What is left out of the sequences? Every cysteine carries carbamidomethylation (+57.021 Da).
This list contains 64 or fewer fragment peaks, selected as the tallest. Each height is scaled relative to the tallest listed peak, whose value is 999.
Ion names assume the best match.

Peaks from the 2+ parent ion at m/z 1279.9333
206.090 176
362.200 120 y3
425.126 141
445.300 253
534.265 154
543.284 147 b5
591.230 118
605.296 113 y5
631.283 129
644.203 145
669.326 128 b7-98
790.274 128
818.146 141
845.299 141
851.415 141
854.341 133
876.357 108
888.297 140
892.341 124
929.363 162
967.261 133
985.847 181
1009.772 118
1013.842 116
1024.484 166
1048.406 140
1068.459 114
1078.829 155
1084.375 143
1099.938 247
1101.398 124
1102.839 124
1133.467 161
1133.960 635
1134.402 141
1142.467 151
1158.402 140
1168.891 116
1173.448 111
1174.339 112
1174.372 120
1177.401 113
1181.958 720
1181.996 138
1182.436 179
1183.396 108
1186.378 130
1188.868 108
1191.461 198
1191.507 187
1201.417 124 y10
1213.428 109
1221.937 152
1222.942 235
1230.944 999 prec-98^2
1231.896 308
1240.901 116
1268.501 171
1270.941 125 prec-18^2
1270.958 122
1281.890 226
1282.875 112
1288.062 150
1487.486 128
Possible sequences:
* ASLRDS(+79.97)GHGDS(+79.97)DQADS(+79.97)DQDTNK (confidence 40%)
Measured neutral mass: 2557.852 Da

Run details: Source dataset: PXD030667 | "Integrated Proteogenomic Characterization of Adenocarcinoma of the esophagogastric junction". The origin of the sample is Homo sapiens. Proteins were subjected to digestion with trypsin. The measurements were made on autoflex.